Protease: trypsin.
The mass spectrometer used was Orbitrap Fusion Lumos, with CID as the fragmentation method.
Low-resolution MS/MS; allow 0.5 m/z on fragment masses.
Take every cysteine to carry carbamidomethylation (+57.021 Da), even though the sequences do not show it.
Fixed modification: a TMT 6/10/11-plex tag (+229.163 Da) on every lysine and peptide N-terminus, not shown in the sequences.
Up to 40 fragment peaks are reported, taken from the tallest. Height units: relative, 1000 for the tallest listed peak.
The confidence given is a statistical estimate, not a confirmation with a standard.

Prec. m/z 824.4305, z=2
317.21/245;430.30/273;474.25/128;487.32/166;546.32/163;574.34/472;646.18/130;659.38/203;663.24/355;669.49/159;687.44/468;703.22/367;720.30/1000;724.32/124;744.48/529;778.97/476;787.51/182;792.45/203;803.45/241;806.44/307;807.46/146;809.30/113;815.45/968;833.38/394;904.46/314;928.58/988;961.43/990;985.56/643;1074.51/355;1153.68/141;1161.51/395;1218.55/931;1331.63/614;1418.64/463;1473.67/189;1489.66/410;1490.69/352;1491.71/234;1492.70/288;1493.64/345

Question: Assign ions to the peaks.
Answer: 663.24 y5; 720.30 y6 +G; 833.38 y7 +L; 904.46 y8 +A; 961.43 y9 +G; 1074.51 y10 +L; 1161.51 y11 +S; 1218.55 y12 +G; 1331.63 y13 +L; 317.21 b1 +S; 430.30 b2 +L; 487.32 b3 +G; 574.34 b4 +S; 687.44 b5 +L; 744.48 b6 +G; 928.58 b8 +AL; 985.56 b9 +G; 1153.68 b11 +PA; 1473.67 b13 +CC; 646.18 y5-NH3; 703.22 y6-NH3; 669.49 b5-H2O; 546.32 a4; 659.38 a5; 787.51 a7

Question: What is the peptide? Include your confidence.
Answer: SLGSLGALGPACCR
Confidence: 0.99

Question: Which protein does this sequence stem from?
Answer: RISC-loading complex subunit TARBP2 (TARBP2, Q15633), residues 283 to 296.

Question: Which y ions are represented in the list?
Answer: y5, y6, y7, y8, y9, y10, y11, y12 and y13.

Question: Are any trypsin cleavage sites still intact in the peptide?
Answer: It has none.